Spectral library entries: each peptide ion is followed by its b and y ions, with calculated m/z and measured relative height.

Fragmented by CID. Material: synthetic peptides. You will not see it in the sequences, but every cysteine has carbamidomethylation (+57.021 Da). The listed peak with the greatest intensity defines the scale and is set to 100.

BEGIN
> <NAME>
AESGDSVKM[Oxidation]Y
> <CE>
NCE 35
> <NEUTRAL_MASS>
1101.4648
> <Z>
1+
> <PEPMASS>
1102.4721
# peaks
329.117;10 (y2),
457.212;60 (y3),
460.167;10 (b5),
547.199;9 (b6),
556.280;17 (y4),
643.312;38 (y5),
646.268;55 (b7),
758.339;4 (y6),
774.363;46 (b8),
815.360;17 (y7),
902.392;100 (y8),
921.398;84 (b9),
1031.435;3 (y9)
END

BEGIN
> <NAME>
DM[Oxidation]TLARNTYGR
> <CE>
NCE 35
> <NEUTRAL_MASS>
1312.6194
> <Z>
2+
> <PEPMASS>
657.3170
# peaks
232.140;1 (y2),
263.070;1 (b2),
364.117;1 (b3),
395.204;2 (y3),
409.695;1 (b7^2+),
419.220;1 (y7^2+),
460.219;1 (b8^2+),
475.762;1 (y8^2+),
477.201;1 (b4),
496.251;3 (y4),
526.286;4 (y9^2+),
541.750;1 (b9^2+),
548.238;1 (b5),
570.261;2 (b10^2+),
599.803;100 (y10^2+),
610.294;5 (y5),
704.340;2 (b6),
818.383;1 (b7),
837.433;1 (y7),
919.430;2 (b8),
950.517;1 (y8),
1051.564;1 (y9),
1082.494;2 (b9),
1139.515;3 (b10)
END

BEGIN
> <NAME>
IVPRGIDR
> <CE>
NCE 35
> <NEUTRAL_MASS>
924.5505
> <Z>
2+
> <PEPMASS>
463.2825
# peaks
175.119;46 (y1),
213.160;6 (b2),
262.171;1 (b5^2+),
290.146;2 (y2),
310.213;2 (b3),
318.713;1 (b6^2+),
357.206;67 (y6^2+),
376.227;1 (b7^2+),
403.230;1 (y3),
406.741;6 (y7^2+),
460.251;1 (y4),
466.314;1 (b4),
523.335;2 (b5),
616.353;1 (y5),
636.419;1 (b6),
713.405;10 (y6),
751.446;100 (b7),
812.474;2 (y7)
END

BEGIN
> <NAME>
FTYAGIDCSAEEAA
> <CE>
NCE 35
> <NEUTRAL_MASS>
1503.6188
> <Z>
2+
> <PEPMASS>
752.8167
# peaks
290.135;1 (y3),
412.187;3 (b3),
419.177;2 (y4),
483.224;5 (b4),
490.214;2 (y5),
540.245;2 (b5),
577.246;5 (y6),
653.329;100 (b6),
737.277;7 (y7),
768.356;6 (b7),
852.304;87 (y8),
928.387;6 (b8),
965.388;2 (y9),
1015.419;3 (b9),
1022.410;8 (y10),
1086.456;7 (b10),
1093.447;7 (y11),
1215.499;8 (b11),
1256.510;1 (y12),
1344.541;15 (b12),
1415.578;1 (b13)
END

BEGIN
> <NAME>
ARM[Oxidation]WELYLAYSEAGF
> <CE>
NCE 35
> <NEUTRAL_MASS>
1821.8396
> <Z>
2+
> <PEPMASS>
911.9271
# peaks
294.145;7 (y3),
375.181;2 (b3),
423.187;6 (y4),
510.219;34 (y5),
540.271;2 (b8^2+),
561.260;8 (b4),
575.789;10 (b9^2+),
657.321;24 (b10^2+),
673.283;65 (y6),
690.303;20 (b5),
700.837;13 (b11^2+),
744.320;58 (y7),
800.877;80 (b13^2+),
803.387;40 (b6),
829.388;78 (b14^2+),
857.404;41 (y8),
876.409;6 (y14^2+),
966.450;49 (b7),
1020.467;27 (y9),
1079.534;76 (b8),
1133.551;12 (y10),
1150.571;100 (b9),
1262.594;2 (y11),
1313.635;93 (b10),
1400.667;16 (b11),
1448.673;1 (y12),
1529.709;11 (b12),
1595.709;1 (y13),
1600.746;1 (b13),
1657.768;1 (b14)
END

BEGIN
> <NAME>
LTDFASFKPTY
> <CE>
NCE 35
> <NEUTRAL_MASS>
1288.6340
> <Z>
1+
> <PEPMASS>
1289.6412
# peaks
380.182;7 (y3),
477.234;13 (b4),
508.277;49 (y4),
548.271;24 (b5),
635.304;23 (b6),
655.345;18 (y5),
742.377;24 (y6),
782.372;100 (b7),
813.414;12 (y7),
910.467;51 (b8),
960.483;68 (y8),
1007.520;24 (b9),
1075.510;15 (y9),
1108.567;33 (b10),
1176.557;4 (y10)
END